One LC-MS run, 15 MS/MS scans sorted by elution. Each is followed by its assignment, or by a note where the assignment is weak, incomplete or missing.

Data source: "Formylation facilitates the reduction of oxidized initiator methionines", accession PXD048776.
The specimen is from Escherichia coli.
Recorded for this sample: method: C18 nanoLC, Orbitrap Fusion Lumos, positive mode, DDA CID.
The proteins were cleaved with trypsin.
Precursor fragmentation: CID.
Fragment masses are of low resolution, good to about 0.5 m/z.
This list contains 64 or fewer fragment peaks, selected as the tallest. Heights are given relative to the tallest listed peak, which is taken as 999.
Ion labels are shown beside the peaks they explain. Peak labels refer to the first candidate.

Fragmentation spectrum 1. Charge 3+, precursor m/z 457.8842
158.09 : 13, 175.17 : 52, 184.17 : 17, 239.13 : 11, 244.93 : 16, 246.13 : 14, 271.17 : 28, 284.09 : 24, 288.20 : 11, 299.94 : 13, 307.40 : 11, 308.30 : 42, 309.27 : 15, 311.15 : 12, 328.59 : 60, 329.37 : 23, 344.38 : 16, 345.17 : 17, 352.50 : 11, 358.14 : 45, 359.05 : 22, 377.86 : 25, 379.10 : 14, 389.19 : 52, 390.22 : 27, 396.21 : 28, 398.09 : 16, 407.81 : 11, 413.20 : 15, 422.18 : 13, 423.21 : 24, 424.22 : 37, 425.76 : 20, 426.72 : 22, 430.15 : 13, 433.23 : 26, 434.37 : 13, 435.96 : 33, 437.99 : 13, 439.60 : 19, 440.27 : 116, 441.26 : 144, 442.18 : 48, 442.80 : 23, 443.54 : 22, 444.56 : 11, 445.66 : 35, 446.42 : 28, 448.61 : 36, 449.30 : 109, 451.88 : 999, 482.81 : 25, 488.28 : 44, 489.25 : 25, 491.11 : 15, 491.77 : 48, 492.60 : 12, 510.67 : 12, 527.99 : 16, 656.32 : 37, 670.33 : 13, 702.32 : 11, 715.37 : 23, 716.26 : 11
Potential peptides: no reliable match

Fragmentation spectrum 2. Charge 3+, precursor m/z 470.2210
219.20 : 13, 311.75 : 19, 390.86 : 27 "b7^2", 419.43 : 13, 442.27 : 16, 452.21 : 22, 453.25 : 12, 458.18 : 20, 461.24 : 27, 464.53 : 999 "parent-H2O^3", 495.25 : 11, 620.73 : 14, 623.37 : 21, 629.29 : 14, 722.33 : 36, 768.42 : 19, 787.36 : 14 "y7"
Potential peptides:
  HQQEVGTGYFDK: low

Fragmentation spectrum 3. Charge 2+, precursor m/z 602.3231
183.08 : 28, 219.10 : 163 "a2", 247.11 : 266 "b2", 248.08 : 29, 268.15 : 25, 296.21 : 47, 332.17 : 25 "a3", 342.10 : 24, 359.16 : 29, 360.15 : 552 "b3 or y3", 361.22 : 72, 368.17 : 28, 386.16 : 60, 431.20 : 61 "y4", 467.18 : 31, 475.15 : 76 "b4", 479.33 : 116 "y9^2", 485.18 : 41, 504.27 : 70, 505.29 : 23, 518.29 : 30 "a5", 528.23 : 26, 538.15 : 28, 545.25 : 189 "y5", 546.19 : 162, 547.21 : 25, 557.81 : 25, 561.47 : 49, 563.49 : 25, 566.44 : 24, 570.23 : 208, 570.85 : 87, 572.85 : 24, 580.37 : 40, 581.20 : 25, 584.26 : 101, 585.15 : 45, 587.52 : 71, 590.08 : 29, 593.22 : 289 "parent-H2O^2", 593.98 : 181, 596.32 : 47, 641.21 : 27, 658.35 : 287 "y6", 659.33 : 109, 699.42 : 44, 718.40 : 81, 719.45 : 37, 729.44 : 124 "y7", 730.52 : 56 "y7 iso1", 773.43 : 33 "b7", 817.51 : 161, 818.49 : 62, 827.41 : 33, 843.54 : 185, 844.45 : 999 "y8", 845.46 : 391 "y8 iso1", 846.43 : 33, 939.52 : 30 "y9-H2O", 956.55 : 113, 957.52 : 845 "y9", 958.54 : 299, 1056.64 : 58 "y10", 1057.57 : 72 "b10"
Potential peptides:
  M[Oxidation]VIN[Deamidated]ALNANVK: moderate

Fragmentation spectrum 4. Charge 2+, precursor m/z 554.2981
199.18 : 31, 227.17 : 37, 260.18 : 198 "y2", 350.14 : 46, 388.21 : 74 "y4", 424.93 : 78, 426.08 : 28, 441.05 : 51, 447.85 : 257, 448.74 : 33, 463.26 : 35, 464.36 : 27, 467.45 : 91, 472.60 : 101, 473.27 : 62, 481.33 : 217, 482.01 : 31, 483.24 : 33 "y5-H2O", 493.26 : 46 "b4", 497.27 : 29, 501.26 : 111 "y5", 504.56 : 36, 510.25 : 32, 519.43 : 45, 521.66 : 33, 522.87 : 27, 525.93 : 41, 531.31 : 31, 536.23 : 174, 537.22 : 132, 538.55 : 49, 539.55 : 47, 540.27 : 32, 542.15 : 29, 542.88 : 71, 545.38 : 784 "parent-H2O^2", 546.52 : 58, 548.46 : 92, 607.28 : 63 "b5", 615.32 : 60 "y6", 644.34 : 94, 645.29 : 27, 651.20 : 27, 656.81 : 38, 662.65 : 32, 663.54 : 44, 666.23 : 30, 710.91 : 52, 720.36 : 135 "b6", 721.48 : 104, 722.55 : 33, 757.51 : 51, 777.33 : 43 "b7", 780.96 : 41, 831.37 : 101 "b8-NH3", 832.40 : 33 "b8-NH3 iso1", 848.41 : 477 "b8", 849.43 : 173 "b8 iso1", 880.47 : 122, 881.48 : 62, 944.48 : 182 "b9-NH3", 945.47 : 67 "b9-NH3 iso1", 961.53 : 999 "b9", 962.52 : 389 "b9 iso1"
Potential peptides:
  QNHINLGAIQ: very high
PTMs: none; Precursor mass error: -1.5 ppm; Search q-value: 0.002; Source protein: ATP-dependent RNA helicase RhlB (rhlB, Q8XAT4); Location: 151-160; Peptide ends: one end was not made by the enzyme

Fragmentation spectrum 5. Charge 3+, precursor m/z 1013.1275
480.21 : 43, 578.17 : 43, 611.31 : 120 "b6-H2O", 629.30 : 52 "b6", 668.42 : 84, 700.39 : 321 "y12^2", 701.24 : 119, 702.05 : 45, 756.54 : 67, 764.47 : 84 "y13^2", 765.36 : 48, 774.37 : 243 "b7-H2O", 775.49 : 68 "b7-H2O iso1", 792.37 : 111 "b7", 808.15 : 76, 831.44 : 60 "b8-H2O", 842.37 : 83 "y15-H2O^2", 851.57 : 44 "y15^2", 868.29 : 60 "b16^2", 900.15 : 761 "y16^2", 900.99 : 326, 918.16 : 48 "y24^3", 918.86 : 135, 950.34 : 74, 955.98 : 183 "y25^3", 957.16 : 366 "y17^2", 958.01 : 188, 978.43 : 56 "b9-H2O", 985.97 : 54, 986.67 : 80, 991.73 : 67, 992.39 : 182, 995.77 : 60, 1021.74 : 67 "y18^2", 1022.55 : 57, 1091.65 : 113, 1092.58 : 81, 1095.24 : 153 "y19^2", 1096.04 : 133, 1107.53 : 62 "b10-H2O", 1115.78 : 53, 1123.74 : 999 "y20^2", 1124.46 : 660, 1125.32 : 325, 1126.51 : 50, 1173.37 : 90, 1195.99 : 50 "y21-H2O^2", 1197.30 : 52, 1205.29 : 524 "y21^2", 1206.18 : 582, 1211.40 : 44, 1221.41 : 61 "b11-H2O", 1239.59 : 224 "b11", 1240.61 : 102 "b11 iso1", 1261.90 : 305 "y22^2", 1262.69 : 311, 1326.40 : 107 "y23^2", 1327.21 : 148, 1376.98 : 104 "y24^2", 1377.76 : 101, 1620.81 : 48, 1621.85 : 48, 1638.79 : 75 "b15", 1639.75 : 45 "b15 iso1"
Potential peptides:
  TALTELYGM[Oxidation]ENPSSQPM[Dioxidation]AELWMGAHPK: very low
  TALTELYGM[Oxidation]ENPSSQPMAELWM[Dioxidation]GAHPK: very low
  TALTELYGM[Oxidation]ENPSSQPMAELW[Dioxidation]MGAHPK: very low
Positional isomers that this scan does not fully resolve.
Source protein: Mannose-6-phosphate isomerase (manA, P00946); Location: 17-43

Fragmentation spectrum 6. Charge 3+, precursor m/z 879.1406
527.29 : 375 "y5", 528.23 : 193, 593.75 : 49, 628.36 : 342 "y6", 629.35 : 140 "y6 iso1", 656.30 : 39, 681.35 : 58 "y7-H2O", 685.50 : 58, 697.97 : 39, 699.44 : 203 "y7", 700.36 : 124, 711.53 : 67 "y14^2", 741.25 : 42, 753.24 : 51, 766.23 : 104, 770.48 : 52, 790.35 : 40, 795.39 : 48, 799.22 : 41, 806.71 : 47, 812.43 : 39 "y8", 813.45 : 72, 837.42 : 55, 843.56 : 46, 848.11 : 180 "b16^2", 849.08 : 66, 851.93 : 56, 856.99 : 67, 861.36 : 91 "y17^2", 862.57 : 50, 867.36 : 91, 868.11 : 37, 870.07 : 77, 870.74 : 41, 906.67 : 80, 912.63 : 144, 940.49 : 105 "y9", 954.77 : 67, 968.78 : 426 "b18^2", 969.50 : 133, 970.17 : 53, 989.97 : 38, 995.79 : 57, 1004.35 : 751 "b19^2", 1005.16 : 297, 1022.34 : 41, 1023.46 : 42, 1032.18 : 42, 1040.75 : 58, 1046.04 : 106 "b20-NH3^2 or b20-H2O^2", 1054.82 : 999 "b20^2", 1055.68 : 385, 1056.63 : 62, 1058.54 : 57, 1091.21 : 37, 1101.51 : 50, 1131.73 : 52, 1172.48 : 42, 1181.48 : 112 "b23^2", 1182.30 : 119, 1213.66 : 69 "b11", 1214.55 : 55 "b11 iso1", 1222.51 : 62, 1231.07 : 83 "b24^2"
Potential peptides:
  ILFHGAQM[Oxidation]LGEPVADVQLATPGVVR via the M+1 peak: moderate
  ILFHGAQ[Deamidated]M[Oxidation]LGEPVADVQLATPGVVR: very low
The extra dalton could be deamidation or an isotope peak.
Source protein: Probable hypoxanthine oxidase XdhD (xdhD, Q8XD64); Location: 749-773

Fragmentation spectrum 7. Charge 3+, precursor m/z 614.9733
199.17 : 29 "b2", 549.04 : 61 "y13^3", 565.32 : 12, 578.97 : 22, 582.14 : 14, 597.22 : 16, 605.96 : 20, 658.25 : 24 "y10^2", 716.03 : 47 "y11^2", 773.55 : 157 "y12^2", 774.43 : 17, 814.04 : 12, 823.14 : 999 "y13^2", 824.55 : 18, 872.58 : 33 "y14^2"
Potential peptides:
  VVVDDWDM[Oxidation]EITHVIR: high
PTMs: oxidation on M8; Precursor mass error: -0.1 ppm; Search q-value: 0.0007; Source protein: Glutamate--tRNA ligase (gltX, Q8XBN2); Location: 185-199; Peptide ends: one end was not made by the enzyme

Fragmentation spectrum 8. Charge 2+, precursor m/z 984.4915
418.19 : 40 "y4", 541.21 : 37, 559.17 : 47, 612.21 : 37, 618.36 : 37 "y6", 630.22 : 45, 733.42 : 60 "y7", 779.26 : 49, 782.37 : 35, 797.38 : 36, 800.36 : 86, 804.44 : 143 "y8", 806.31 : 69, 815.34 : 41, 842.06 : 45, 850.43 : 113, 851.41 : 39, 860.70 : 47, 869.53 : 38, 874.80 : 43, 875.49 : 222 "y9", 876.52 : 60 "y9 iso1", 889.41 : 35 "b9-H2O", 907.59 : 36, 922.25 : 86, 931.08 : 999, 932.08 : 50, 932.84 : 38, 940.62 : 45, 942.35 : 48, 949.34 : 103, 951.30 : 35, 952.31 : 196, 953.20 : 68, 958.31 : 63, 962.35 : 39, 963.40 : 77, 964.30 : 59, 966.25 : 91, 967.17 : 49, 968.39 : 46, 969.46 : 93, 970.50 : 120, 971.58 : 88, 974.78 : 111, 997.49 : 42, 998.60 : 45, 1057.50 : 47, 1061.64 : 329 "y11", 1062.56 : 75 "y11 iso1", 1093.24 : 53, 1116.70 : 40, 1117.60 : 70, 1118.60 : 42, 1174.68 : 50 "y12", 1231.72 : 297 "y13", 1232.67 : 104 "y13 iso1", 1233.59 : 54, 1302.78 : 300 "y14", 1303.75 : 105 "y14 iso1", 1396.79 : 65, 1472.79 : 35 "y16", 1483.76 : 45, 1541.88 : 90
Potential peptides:
  TM[Dioxidation]AC[Carbamidomethyl]GIAGLSVAADSLSAIK: high
PTMs: dioxidation on M2 and carbamidomethylation on C4; Precursor mass error: -1.0 ppm; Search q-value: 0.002; Source protein: Formate acetyltransferase 1 (pflB, P09373); Location: 522-541

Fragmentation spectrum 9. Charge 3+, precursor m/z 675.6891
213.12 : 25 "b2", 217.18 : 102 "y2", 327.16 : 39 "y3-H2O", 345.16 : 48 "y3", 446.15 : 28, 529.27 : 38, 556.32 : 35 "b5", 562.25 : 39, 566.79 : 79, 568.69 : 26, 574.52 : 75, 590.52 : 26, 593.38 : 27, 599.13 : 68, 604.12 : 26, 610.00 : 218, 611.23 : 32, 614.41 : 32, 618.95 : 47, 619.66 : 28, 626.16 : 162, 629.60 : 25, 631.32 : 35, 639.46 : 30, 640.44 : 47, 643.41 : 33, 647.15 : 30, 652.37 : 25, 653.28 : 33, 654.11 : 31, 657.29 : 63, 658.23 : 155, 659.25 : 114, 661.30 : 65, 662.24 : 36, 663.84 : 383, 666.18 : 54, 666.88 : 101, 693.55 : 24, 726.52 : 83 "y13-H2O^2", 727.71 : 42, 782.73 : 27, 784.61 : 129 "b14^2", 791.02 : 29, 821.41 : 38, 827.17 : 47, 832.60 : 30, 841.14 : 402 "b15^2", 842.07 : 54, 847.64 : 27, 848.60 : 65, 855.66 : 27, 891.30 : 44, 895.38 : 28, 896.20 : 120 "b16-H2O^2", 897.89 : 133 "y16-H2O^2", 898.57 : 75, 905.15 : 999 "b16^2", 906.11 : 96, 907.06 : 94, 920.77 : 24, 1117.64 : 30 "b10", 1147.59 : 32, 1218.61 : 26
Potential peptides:
  IVTEIFDEVAEAHLIQPT: very high
PTMs: none; Precursor mass error: -0.6 ppm; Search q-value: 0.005; Source protein: Lysine--tRNA ligase, heat inducible (lysU, P0A8N6); Location: 371-388; Peptide ends: one end was not made by the enzyme

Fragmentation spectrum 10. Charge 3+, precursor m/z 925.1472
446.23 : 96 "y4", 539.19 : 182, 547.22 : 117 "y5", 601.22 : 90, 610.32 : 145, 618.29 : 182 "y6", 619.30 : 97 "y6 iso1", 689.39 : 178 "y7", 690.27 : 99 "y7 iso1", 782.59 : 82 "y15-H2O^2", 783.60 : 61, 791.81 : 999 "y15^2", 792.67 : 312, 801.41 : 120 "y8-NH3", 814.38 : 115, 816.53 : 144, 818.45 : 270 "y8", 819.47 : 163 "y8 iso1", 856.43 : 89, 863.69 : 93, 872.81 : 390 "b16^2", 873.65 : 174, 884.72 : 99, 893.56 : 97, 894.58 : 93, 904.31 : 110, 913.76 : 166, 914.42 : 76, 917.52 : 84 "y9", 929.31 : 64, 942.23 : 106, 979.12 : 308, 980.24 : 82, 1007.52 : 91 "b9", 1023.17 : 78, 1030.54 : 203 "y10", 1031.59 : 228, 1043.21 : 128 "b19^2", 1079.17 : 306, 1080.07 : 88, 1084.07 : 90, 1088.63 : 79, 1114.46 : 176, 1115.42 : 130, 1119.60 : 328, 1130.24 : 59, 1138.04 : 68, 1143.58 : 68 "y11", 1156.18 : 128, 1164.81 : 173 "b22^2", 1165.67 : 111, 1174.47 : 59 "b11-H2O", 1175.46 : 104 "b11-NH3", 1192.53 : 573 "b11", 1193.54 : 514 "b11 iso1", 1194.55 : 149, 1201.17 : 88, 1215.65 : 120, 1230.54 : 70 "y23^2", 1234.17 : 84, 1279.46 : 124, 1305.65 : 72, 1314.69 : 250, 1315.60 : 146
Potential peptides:
  LVTYQTDAN[Deamidated]GQPVNQILVEAATDIAK: moderate
  LVTYQ[Deamidated]TDANGQPVNQILVEAATDIAK: very low
Positional isomers that this scan does not fully resolve.
Source protein: Succinate--CoA ligase [ADP-forming] subunit beta (sucC, P0A838); Location: 81-106

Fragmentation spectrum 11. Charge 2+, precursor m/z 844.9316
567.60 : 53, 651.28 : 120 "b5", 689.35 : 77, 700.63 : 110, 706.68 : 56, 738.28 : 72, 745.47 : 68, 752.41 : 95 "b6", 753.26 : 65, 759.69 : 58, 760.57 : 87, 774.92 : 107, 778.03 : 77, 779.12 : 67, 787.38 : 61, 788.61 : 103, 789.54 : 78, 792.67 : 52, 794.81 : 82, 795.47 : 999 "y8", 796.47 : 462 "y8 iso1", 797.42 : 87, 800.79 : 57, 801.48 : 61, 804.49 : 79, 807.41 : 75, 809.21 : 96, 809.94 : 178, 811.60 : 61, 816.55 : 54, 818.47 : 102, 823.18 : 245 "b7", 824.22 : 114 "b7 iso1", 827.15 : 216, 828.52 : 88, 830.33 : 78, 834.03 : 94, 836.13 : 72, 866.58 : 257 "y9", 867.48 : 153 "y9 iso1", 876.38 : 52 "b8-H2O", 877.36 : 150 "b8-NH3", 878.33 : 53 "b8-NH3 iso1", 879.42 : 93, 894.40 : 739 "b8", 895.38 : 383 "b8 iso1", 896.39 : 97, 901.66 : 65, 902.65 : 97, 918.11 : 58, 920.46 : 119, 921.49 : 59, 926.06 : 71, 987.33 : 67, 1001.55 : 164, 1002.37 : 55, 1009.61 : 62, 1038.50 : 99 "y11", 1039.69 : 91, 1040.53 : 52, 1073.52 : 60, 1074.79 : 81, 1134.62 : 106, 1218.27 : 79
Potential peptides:
  M[Oxidation]FENITAAPADPILGL: low

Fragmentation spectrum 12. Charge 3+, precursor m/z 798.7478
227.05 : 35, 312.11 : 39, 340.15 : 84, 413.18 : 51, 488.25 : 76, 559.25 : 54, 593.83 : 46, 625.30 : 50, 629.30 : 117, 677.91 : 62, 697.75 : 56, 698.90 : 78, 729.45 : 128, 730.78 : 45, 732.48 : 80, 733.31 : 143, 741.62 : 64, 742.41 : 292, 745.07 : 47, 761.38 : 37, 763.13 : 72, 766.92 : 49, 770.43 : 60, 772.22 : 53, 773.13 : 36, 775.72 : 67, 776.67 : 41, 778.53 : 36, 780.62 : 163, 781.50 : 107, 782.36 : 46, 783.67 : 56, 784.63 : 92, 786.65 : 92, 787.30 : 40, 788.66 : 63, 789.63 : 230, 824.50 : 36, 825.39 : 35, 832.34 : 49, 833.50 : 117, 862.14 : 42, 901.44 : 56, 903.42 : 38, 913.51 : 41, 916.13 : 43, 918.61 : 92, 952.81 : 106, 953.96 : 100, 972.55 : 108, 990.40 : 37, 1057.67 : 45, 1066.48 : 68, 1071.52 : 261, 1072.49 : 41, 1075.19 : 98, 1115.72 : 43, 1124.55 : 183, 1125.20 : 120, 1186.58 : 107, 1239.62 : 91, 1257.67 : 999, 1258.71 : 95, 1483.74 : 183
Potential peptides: unassigned

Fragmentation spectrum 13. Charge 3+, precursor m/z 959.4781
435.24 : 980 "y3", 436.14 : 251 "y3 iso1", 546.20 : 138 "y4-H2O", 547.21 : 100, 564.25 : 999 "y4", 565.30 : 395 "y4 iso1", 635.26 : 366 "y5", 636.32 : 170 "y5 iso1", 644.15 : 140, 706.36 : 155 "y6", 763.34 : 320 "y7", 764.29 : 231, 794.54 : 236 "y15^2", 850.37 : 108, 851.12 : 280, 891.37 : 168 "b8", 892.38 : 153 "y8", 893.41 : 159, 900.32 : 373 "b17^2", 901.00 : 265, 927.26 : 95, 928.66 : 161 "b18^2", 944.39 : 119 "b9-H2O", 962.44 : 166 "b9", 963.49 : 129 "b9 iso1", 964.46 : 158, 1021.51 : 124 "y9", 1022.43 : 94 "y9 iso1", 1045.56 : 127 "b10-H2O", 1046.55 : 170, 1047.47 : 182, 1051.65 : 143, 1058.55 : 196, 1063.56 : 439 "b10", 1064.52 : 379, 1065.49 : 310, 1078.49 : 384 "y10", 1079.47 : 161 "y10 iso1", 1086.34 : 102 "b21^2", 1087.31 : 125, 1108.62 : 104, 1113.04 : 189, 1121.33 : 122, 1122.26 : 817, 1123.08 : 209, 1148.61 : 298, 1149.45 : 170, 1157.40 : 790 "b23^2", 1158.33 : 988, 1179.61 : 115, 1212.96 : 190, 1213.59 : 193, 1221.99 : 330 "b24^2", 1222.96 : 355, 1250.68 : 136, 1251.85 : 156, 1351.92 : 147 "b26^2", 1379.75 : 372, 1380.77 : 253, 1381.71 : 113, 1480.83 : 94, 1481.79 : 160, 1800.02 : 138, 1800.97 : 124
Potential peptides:
  VSELSM[Oxidation]VEATPELLALVGEEGAAEPYR: high
PTMs: oxidation on M6; Precursor mass error: -1.3 ppm; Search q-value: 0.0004; Source protein: Phosphoenolpyruvate carboxylase (ppc, Q8X743); Location: 287-313; Peptide ends: one end was not made by the enzyme

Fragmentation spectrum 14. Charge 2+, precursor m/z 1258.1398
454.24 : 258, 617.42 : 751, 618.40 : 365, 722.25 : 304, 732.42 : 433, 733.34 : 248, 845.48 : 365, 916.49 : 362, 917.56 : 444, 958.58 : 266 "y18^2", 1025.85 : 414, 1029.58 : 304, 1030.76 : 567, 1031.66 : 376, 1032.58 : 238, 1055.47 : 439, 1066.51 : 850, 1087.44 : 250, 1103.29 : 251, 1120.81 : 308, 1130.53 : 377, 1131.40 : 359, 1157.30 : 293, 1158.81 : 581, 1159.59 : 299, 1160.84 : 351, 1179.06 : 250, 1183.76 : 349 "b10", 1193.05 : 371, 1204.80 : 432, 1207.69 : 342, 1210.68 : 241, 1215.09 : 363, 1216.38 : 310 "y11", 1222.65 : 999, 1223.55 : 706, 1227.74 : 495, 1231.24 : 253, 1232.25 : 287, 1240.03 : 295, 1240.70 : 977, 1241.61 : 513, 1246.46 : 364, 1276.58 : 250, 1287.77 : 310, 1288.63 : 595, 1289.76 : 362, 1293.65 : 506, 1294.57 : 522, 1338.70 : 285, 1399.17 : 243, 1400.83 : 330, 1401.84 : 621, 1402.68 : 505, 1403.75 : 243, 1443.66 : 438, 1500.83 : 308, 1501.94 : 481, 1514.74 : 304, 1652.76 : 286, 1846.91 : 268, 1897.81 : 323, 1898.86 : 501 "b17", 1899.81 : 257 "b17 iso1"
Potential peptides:
  QQWRDAVGELDALIESSGIDRR via the M+1 peak: low
  VETSMPRALELEEIPGIVNDFR: very low
Another sequence also explains some of the peaks.

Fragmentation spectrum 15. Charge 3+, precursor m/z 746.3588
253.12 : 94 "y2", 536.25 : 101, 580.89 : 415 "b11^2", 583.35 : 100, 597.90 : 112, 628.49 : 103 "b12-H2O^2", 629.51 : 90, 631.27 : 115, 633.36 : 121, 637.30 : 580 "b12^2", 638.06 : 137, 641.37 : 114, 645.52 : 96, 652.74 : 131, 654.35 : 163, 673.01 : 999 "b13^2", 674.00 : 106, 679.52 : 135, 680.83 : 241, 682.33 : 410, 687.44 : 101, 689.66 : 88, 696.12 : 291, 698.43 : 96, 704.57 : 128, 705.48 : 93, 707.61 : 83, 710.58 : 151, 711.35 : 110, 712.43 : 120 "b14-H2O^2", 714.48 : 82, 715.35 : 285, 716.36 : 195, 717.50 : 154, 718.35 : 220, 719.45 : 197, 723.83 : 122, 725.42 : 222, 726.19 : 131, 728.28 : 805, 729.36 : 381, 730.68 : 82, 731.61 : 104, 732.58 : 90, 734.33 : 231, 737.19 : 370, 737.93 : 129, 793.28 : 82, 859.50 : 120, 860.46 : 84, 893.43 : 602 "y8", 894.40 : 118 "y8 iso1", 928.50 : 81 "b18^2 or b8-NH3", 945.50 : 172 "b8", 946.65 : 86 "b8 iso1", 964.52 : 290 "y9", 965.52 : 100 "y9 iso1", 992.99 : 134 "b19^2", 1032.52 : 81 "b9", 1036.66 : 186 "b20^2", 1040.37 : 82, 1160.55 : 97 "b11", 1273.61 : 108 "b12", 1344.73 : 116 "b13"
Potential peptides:
  NEQM[Oxidation]AELLSGALAPETLAESF: high
PTMs: oxidation on M4; Precursor mass error: -1.1 ppm; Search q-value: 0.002; Source protein: ATP synthase subunit delta (atpH, P0ABA5); Location: 41-61; Peptide ends: one end was not made by the enzyme